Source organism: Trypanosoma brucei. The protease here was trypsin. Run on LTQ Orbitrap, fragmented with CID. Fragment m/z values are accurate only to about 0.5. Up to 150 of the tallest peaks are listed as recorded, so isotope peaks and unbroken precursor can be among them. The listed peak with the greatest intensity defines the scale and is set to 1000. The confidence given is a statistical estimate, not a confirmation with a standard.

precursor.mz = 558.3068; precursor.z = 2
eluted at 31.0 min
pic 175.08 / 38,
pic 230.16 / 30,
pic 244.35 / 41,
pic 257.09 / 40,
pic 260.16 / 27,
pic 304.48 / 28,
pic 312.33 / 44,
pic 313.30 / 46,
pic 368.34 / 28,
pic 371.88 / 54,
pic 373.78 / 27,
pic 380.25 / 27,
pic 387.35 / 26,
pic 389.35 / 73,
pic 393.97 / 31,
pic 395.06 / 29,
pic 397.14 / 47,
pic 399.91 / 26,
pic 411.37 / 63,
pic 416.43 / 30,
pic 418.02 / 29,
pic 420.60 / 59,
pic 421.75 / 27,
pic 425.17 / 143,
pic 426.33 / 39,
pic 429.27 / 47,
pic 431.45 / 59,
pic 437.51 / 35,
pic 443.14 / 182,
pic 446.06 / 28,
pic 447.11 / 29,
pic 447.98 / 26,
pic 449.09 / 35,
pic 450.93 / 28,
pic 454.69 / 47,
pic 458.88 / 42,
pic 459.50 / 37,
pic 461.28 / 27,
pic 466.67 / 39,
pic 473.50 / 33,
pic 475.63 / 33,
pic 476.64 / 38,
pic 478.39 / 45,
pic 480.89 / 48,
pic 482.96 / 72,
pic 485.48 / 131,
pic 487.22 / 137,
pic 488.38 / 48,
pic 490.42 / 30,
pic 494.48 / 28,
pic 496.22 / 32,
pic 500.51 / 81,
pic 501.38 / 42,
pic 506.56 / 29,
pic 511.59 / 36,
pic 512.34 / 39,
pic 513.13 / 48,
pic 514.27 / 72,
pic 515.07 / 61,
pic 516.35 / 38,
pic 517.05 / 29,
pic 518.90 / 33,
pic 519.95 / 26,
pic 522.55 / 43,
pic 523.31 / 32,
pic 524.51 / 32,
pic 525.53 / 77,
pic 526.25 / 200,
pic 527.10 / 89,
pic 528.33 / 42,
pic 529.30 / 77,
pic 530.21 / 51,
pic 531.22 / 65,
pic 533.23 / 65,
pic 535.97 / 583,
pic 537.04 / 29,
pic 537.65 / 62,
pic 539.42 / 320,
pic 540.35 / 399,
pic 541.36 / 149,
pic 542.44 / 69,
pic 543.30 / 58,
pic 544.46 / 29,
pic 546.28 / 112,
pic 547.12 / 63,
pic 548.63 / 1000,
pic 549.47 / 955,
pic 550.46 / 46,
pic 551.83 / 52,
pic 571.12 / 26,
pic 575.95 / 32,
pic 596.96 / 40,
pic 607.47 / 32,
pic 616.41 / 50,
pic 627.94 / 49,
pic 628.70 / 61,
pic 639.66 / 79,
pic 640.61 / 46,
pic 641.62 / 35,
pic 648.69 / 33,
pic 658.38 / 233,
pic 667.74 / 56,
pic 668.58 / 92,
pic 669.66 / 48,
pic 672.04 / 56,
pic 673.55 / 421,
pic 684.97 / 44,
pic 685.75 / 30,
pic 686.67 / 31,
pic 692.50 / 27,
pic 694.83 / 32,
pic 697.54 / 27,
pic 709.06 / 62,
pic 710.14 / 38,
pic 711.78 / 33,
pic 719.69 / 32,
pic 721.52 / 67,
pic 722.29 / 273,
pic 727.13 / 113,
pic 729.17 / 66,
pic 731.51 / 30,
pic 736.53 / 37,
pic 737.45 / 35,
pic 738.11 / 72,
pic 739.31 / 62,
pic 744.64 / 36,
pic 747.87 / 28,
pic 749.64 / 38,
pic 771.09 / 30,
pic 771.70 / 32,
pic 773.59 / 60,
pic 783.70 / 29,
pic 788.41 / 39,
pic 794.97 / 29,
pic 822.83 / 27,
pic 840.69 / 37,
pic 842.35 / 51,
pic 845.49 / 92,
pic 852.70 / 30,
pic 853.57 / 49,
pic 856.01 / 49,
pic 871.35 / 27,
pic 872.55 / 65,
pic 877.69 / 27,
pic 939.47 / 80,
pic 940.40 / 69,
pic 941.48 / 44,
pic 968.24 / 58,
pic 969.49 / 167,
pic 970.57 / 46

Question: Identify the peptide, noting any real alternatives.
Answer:
- AAQTAGGAVEIK (high)

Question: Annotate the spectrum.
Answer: y2 = 260.16, b5-H2O = 425.17, b5 = 443.14, y10++ = 487.22, y6 = 616.41, y7 = 673.55, b9 = 727.13, y9 = 845.49, b11 = 969.49, b11 13C = 970.57

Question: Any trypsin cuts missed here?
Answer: Count: 0.

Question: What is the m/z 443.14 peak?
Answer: The signal at m/z 443.14 corresponds to b5, namely the first 5 residues (AAQTA), charge 1+.

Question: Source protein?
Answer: Retrotransposon hotspot (RHS) protein 1 (Tb927.5.295b, B2ZWB7), residues 188 to 199.

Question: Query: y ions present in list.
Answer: y2, y6, y7, y9 and y10.